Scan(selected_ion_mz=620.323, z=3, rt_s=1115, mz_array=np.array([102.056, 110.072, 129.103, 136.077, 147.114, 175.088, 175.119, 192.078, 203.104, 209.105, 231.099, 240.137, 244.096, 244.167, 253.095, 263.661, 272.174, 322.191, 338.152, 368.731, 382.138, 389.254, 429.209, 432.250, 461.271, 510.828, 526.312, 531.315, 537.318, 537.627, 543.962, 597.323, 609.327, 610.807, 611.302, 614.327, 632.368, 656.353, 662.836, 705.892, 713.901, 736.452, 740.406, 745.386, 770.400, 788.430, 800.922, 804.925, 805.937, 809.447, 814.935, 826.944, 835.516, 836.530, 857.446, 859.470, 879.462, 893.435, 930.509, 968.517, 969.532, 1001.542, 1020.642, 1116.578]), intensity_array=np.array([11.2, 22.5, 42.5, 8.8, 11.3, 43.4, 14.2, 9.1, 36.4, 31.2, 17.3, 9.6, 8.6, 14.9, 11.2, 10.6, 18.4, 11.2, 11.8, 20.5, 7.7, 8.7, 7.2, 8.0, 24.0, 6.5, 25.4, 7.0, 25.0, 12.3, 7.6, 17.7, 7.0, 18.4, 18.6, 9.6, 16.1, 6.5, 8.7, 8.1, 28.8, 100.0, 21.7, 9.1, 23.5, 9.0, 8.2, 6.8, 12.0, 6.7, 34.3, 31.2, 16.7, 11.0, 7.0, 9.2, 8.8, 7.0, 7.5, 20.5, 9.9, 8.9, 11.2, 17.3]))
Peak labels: {"175.119": "y1", "389.254": "y3", "526.312": "y4", "263.661": "y4 2+", "736.452": "y6", "368.731": "y6 2+", "835.516": "y7", "1020.642": "y9", "510.828": "y9 2+", "632.368": "y11 2+", "713.901": "y12 2+", "814.935": "y13 2+", "879.462": "y14 2+", "231.099": "b2", "805.937": "y13-H2O 2+", "203.104": "a2", "614.327": "prec-H2O 3+", "102.056": "immonium E", "110.072": "immonium H", "136.077": "immonium Y"}
Candidates, best first: {"TEW(ox)YNEGKVPLHTLR": 0.90}
Modified residues: oxidation on W3 | Formula: C84H127N23O25 | Monoisotopic mass: 1857.9373 Da | Explained intensity: 40% | Bonds covered: 10 of 14 | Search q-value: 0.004 | Species: Acididesulfobacillus acetoxydans | Precursor neutral mass: 1857.947 Da | Order not fixed by the main ion series: N5-E6, G7-K8, P10-L11, T13-L14

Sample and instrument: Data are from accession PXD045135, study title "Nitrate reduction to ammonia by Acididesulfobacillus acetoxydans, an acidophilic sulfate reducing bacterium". Sample organism: Acididesulfobacillus acetoxydans. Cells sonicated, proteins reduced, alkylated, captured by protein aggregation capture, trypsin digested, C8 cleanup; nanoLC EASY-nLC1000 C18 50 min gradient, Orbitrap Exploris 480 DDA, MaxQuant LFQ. Conditions of this sample: strain: DSM 29876; material: cells; medium: anoxic basal medium with glycerol and yeast extract; time: mid-exponential phase; treatment: nitrate as electron acceptor (20 mM nitrate). Enzyme used for proteolysis: trypsin. Spectra from Orbitrap Exploris 480, fragmentation method HCD.